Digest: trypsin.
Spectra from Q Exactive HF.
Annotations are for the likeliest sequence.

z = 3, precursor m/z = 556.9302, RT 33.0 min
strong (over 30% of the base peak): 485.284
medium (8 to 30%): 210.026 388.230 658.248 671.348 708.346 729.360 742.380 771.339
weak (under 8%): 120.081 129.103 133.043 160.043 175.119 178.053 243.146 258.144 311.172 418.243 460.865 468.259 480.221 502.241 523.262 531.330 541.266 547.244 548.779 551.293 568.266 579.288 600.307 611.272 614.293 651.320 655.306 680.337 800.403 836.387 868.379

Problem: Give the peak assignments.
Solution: y_1 = 175.119; y_4 = 388.230; y_5 = 485.284; y_5^2 = 243.146; y_6 = 600.307; y_7 = 671.348; y_8 = 742.380; b_5 = 480.221; b_6 = 579.288; b_7 = 680.337; y_5-NH3 = 468.259; a_3 = 258.144; a_6 = 551.293; int(PGGV) = 311.172; immonium C(cam) = 133.043

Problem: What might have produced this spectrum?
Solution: LGN(+0.98)HGVTSC(+57.02)AADPGGVR (fairly confident, 90%)